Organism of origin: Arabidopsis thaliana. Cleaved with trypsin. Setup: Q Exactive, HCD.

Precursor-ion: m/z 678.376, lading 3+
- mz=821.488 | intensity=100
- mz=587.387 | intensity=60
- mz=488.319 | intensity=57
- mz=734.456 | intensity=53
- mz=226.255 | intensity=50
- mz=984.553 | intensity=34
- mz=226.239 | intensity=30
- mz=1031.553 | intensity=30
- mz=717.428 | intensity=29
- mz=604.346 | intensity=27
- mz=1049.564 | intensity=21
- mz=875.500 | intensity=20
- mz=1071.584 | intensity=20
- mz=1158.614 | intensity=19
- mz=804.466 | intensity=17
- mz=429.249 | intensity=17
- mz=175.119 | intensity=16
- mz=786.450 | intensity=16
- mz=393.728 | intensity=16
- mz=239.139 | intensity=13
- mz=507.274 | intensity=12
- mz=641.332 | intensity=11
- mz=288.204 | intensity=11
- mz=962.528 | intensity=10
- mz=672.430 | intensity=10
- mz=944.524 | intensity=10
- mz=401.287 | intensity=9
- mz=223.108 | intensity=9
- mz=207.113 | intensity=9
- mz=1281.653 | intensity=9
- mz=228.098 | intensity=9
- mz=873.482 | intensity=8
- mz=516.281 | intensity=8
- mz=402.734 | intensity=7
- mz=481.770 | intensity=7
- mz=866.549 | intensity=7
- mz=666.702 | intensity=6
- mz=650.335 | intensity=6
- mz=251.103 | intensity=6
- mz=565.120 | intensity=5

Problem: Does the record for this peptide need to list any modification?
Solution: Modifications to report: none.

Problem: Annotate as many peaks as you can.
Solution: 175.119 = y1 +R, 288.204 = y2 +L, 401.287 = y3 +L, 488.319 = y4 +S, 587.387 = y5 +V, 734.456 = y6 +F, 821.488 = y7 +S, 984.553 = y8 +Y, 1071.584 = y9 +S, 1158.614 = y10 +S, 604.346 = b6, 717.428 = b7 +I, 804.466 = b8 +S, 402.734 = b8^2+, 875.500 = b9 +A, 962.528 = b10 +S, 481.770 = b10^2+, 1049.564 = b11 +S, 650.335 = b13^2+ +YS, 516.281 = b5-NH3, 786.450 = b8-H2O, 393.728 = b8-H2O^2+, 429.249 = b9-H2O^2+, 944.524 = b10-H2O, 1031.553 = b11-H2O, 1281.653 = b13-H2O, 641.332 = b13-H2O^2+, 223.108 = internal SY-CO, 251.103 = internal SY

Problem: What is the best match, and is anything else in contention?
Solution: {"KGYLAAISASSYSFVSLLR": "99%"}

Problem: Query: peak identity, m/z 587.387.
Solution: Peak at m/z 587.387, assigned y5: the last 5 residues (VSLLR), charge 1+.

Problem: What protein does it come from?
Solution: Enoyl-[acyl-carrier-protein] reductase [NADH], chloroplastic (MOD1, Q9SLA8), residues 229 to 247; the same sequence is also encoded elsewhere (other genes: 1).

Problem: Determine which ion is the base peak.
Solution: Peak at m/z 821.488, assigned y7: the last 7 residues (SFVSLLR), charge 1+.

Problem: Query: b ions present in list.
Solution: b6, b7, b8, b9, b10, b11 and b13.